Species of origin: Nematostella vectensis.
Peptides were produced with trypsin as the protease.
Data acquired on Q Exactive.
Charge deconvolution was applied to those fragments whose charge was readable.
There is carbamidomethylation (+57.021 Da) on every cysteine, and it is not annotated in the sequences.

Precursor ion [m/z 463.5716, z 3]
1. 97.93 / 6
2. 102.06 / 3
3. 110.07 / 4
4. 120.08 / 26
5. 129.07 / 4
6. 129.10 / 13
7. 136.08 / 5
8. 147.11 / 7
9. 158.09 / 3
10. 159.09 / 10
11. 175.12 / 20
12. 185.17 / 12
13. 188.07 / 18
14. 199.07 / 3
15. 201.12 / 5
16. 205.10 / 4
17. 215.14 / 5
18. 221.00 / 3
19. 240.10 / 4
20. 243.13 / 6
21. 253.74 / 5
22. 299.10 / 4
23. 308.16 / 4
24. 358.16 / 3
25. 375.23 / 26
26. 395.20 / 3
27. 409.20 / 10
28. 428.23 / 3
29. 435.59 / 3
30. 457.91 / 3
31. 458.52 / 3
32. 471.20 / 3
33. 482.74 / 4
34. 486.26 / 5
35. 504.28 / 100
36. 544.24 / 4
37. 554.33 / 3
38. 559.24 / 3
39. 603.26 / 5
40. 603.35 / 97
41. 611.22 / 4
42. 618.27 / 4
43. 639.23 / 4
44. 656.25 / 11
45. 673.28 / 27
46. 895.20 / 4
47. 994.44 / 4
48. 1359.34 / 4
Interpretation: LEDSNNLVESLR
Estimated confidence: very high, 99%
Could also be: none
Modified residues: none
Share of listed intensity explained: 61%
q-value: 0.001
Taxon: Nematostella vectensis
Fragment assignments:
mz,ion
102.06,imm. E
158.09,y1-NH3
175.12,y1
201.12,SL internal
215.14,a2
243.13,b2
358.16,b3
375.23,y3
486.26,y4-H2O
504.28,y4
559.24,b5
603.35,y5
656.25,b6-NH3
673.28,b6